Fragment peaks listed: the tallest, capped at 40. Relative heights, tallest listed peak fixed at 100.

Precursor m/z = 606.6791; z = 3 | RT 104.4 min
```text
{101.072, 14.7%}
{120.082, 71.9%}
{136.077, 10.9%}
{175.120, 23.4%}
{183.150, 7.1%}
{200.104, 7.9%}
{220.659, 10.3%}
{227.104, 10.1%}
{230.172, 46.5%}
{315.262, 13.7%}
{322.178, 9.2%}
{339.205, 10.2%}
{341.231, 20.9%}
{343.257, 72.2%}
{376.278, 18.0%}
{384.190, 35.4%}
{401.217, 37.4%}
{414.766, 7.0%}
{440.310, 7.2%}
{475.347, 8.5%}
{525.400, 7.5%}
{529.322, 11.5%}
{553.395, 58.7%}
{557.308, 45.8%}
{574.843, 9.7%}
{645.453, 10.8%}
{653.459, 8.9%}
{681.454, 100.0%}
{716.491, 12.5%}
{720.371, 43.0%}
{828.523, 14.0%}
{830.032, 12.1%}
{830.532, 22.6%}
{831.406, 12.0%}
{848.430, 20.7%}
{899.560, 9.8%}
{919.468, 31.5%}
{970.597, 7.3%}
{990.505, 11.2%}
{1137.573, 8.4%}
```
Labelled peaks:
* 681.454 = b4
* 343.257 = b1
* 120.082 = imm. F
* 553.395 = b3
* 230.172 = cleaved tag
* 557.308 = y5
* 720.371 = y6
* 401.217 = y3
* 384.190 = y3-NH3
* 919.468 = y8
* 175.120 = y1
* 848.430 = y7
* 101.072 = imm. Q
* 828.523 = b5
* 315.262 = a1
* 831.406 = y7-NH3
* 990.505 = y9
* 136.077 = imm. Y
* 339.205 = internal PLQ
* 227.104 = internal PE
* 899.560 = b6
* 653.459 = a4
* 1137.573 = y10
* 200.104 = internal AQ
* 525.400 = a3
* 970.597 = b7
* 440.310 = b2
Possible identities:
* [TMT6plex]-IPLQFAAQYGVPER | confident
Modifications: a TMT 6/10/11-plex tag on the N-terminus | Formula: C82[13C]4H133N20[15N]O22 | Error: +6.4 ppm | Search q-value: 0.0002 | Observed mass: 1817.015 Da | Order not shown by the fragments: G10-V11, P12-E13

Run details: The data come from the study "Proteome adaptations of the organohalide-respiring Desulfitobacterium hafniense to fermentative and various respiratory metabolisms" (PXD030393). This sample is of Desulfitobacterium hafniense DCB-2 origin. The sample: strain: DCB-2; material: cells; extract: OFF-Gel peptide fraction; fraction: 07. Cleavage enzyme: trypsin. Setup: Orbitrap Fusion Lumos, HCD.